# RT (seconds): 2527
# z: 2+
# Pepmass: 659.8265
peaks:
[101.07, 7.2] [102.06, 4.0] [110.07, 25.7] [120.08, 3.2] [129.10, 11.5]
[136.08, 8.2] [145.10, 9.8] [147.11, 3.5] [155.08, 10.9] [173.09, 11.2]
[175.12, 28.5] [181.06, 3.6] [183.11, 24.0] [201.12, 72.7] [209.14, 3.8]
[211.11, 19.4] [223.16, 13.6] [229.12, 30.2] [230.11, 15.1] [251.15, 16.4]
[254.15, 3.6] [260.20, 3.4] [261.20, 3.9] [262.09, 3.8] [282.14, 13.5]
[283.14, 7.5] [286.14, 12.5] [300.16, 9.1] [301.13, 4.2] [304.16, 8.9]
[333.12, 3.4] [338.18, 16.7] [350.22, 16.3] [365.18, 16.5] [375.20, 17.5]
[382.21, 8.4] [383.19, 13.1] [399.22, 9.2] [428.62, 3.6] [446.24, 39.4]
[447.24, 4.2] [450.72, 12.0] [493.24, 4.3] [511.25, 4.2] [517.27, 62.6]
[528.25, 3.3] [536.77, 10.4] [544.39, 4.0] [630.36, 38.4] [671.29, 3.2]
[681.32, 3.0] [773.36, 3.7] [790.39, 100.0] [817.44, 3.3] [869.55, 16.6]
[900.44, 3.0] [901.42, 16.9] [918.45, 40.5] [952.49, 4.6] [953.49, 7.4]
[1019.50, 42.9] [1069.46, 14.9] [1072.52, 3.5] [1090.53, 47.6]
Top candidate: EVATQC(cam)LAAAER
Certainty: near certain, 99%
PTMs: carbamidomethylation on C6
Calculated mass: 1317.6347 Da
Mass error: +2.8 ppm
Protein: SD10334p (unc-45, Q960B1)
Species: Drosophila melanogaster
Neutral mass: 1317.638 Da
Order not fixed by the main ion series: E1-V2
Assigned peaks: 101.07 (immonium Q), 102.06 (a1), 145.10 (internal-AT-CO), 155.08 (internal-AT-H2O), 173.09 (internal-AT), 175.12 (y1), 201.12 (a2), 211.11 (b2-H2O), 229.12 (b2), 230.11 (internal-TQ), 282.14 (b3-H2O), 300.16 (b3), 304.16 (y2), 375.20 (y3), 383.19 (b4-H2O), 446.24 (y4), 450.72 (y8-H2O(2+)), 511.25 (b5-H2O), 517.27 (y5), 536.77 (y10-H2O(2+)), 630.36 (y6), 671.29 (b6-H2O), 773.36 (y7-NH3), 790.39 (y7), 900.44 (y8-H2O), 901.42 (y8-NH3), 918.45 (y8), 1019.50 (y9), 1072.52 (y10-H2O), 1090.53 (y10)

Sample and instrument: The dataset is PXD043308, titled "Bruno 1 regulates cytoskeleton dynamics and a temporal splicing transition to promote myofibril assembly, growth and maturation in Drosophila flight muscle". Taxon: Drosophila melanogaster. Experimental condition: material: flight muscle. Protease used: trypsin. Spectra from Q Exactive HF, fragmentation method HCD.